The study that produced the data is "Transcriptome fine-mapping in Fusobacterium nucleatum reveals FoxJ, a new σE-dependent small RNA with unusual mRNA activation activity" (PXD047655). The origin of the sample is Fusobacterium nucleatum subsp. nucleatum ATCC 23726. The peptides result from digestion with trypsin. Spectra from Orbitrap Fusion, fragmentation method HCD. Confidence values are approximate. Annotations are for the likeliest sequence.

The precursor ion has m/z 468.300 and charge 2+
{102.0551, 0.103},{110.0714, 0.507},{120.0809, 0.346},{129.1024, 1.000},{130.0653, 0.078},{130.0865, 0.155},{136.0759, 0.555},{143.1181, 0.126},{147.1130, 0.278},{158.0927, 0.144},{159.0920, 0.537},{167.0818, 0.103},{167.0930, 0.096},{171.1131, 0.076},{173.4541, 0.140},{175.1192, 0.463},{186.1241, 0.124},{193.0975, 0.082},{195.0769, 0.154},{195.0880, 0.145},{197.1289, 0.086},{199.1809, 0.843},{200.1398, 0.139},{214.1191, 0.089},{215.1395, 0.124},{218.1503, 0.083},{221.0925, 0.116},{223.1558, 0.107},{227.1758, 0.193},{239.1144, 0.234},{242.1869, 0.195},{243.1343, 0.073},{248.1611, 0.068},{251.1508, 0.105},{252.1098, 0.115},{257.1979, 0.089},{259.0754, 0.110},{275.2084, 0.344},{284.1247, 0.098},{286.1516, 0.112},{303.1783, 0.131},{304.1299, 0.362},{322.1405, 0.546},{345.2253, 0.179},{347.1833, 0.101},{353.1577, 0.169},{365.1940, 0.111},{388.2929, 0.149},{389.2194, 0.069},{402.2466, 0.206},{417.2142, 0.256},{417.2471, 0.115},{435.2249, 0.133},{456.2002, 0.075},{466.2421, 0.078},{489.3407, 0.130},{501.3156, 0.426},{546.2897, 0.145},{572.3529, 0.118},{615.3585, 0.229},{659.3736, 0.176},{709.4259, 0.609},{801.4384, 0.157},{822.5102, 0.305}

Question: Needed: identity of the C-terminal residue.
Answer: K, that is, lysine.

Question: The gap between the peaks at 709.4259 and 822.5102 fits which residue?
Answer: The gap comes to 113.0843. The residue that fits is leucine or isoleucine (L/I), residue mass 113.0841.

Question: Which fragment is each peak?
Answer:
- 129.10: y1-H2O
- 130.09: y1-NH3
- 136.08: Imm-Y
- 147.11: y1
- 199.18: a2
- 227.18: b2
- 257.20: y2-H2O
- 275.21: y2
- 304.13: int GYT-H2O
- 322.14: int GYT
- 388.29: y3
- 435.22: int LGYT
- 489.34: y4
- 709.43: y6
- 822.51: y7

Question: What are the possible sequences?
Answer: ILGYTLKK, 0.99
Probable second peptide in the scan: FGHNIGTTAGVGIR (3+), giving y1 175.12, y3 345.23, b4 456.20, y5 501.32, y6 572.35